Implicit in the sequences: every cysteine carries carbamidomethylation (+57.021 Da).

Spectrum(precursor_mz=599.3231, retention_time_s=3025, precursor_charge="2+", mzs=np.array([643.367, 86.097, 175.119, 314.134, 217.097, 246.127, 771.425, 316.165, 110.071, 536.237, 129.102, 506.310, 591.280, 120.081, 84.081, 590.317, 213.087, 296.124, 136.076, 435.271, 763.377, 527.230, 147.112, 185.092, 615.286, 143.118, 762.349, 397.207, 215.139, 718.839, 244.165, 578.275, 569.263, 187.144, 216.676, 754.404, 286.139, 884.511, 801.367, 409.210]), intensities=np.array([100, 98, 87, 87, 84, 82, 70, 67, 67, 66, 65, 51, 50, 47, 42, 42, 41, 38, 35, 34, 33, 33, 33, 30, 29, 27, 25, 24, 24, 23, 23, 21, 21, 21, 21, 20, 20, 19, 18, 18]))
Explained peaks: y1 +R at 175.119 | y3 +FL at 435.271 | y4 +A at 506.310 | y5 +H at 643.367 | y6 +Q at 771.425 | y7 +L at 884.511 | b2 +[Delta:H(2)C(2)]-EG at 213.087 | b3 +T at 314.134 | b7 at 763.377 | y6-NH3 at 754.404 | b3-H2O at 296.124 | b4-H2O at 409.210 | a2 at 185.092 | a3 at 286.139 | p-H2O^2+ at 590.317 | internal-TL-CO at 187.144 | internal-TL at 215.139 | imm. L/I at 86.097 | imm. H at 110.071 | imm. F at 120.081
Peptide: [Delta:H(2)C(2)]-EGTLQHAFLR, very likely, 85%; alternatively something unlisted, long shot, 15%
Monoisotopic mass: 1196.6302 Da | Organism: Mus musculus | Observed mass: 1196.632 Da

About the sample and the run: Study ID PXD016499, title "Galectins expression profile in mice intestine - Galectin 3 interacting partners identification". Species of origin: Mus musculus. Experimental condition: strain: C57BL/6; material: jejunum enterocytes. The proteins were cleaved with trypsin. Fragmented using HCD.